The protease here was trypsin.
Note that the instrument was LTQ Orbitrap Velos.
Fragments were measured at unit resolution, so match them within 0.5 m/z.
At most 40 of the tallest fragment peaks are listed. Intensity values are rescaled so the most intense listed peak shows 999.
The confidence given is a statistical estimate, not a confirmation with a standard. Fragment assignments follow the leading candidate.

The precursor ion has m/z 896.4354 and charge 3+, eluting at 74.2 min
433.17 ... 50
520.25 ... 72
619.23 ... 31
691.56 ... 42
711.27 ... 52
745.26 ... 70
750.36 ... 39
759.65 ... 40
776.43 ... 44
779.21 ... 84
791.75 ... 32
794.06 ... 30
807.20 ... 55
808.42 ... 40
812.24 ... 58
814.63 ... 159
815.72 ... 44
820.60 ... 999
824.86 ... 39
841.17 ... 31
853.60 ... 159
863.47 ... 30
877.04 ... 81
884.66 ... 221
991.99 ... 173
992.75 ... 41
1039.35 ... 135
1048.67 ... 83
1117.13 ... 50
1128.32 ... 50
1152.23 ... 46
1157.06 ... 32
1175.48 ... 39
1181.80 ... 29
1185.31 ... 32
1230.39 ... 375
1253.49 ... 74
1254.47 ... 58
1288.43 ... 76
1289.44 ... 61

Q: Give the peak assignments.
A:
mz,ion
820.60,y21^3+
1230.39,y21^2+
991.99,y17^2+
853.60,y22^3+
814.63,y21-H2O^3+ or y21-NH3^3+
1039.35,y9
779.21,y7
1048.67,y18^2+
877.04,y15^2+
1253.49,y11
812.24,y14^2+
1254.47,y11 isotope
433.17,y4
1117.13,y19^2+
1175.48,b10-H2O
824.86,b14^2+
619.23,y6

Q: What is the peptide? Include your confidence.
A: EVPEHITEEELKTLMEC[Carbamidomethyl]VSNTAK (confidence 99%)

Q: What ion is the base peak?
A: The peak at m/z 820.60 belongs to y21^3+, i.e. the last 21 residues (PEHITEEELKTLMECVSNTAK), charge 3+.

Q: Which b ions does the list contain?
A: b14.